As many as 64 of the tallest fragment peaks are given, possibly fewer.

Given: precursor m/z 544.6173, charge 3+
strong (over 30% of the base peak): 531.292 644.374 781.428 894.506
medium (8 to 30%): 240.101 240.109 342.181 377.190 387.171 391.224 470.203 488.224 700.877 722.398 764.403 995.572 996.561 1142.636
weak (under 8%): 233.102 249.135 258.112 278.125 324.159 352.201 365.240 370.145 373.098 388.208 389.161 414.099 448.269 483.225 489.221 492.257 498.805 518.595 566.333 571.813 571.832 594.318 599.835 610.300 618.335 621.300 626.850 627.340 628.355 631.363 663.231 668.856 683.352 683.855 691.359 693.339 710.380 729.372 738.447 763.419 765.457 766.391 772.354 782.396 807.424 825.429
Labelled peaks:
- y5, 531.292
- y6 +I, 644.374
- y7 +H, 781.428
- y7++, 391.224
- y8 +I, 894.506
- y9 +T, 995.572
- y10 +F, 1142.636
- y10++, 571.813
- b13++, 729.372
- y3-NH3, 342.181
- y6-NH3, 627.340
- y7-H2O, 763.419
- y7-NH3, 764.403
- y11-H2O++, 626.850
- y12-H2O++, 691.359
- internal-EQ, 258.112
- internal-TIH, 352.201
Top hit: TMEQFTIHITASPR
Posterior probability: 99%
Mods: none | Elemental formula: C71H114N20O22S | Monoisotopic mass: 1630.8137 Da | Explained intensity: 54% | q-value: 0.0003 | Precursor neutral mass: 1630.830 Da | Residues whose order the peaks leave open: T1-Q4, T10-P13

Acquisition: The proteins were cleaved with trypsin.